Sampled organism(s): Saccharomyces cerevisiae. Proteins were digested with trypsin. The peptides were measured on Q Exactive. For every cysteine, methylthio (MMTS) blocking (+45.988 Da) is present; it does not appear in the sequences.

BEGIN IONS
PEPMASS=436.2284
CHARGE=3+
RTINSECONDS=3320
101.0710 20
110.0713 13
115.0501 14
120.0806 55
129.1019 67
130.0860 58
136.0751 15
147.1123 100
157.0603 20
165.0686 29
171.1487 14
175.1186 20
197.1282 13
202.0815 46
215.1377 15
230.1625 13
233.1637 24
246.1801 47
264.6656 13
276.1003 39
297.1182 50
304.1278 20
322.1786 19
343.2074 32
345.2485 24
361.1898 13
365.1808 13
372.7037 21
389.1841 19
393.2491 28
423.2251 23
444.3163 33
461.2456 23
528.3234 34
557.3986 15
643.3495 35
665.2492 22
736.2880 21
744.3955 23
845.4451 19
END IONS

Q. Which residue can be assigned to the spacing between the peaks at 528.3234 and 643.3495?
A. Delta = 115.0261; match: asparagine (N) with deamidation (residue mass 115.0269).

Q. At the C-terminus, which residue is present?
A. Arginine, i.e. R.

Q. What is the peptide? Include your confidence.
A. SNFLTTN[Deamidated]GKPAR
How sure: 99%

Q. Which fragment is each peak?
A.
| m/z | ion |
|---|---|
| 175.12 | y1 |
| 343.21 | y3 |
| 528.32 | y5 |
| 264.67 | y5++ |
| 643.35 | y6 |
| 322.18 | y6++ |
| 744.40 | y7 |
| 372.70 | y7++ |
| 845.45 | y8 |
| 423.23 | y8++ |
| 202.08 | b2 |
| 120.08 | imm. F |

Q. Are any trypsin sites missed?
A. No site was missed.

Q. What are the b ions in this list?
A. b2.

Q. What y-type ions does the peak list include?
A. y1, y3, y5, y6, y7 and y8.

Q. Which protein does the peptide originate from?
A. Alpha-1,2-mannosyltransferase MNN2 (MNN2, P38069), residues 515 to 526.